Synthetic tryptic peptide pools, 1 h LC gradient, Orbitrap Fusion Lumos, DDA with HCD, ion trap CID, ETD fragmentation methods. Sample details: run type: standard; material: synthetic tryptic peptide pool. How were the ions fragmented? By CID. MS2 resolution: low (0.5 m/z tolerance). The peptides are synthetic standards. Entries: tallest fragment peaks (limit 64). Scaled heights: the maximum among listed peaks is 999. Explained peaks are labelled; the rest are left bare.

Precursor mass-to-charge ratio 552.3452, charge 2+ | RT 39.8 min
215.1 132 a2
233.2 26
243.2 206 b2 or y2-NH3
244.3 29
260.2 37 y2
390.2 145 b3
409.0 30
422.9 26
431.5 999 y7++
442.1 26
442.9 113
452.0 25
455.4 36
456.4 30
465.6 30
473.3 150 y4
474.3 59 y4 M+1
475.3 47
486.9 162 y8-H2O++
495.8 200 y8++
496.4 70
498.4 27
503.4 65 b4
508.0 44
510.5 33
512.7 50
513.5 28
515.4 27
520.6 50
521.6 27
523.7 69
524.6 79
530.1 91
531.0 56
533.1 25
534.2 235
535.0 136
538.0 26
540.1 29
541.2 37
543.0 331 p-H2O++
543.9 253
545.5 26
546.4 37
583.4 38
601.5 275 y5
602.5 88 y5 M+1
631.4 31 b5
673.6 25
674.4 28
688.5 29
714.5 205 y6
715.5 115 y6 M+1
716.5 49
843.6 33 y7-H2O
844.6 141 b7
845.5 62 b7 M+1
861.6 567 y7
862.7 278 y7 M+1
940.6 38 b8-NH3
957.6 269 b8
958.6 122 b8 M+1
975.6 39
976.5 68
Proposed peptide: LEFLKNVLK - 0.99
Modified residues: none
Theoretical neutral mass: 1102.6750 Da
Bonds covered: 7 of 8
Order not fixed by the main ion series: N6-V7